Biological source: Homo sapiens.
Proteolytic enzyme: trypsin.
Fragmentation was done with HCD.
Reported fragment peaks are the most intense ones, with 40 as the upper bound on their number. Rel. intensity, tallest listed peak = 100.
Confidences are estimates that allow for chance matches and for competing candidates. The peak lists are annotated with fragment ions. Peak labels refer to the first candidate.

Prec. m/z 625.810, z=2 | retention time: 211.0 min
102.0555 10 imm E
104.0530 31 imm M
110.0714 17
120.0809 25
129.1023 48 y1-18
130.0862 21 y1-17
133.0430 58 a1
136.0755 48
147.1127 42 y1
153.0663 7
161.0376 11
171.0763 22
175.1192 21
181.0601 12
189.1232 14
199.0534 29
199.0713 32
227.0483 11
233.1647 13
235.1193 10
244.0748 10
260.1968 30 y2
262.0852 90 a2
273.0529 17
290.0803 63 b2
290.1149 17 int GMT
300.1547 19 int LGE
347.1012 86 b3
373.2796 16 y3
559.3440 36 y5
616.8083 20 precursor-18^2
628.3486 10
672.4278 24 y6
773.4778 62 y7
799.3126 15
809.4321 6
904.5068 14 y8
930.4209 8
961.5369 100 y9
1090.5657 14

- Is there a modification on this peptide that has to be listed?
  Modified: yes (carbamidomethylation on C1).

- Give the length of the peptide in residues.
  Residue count: 11.

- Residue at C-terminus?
  K, that is, lysine.

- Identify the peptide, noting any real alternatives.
  C[+57.0215]EGMTLGELLK
Est. probability: 99%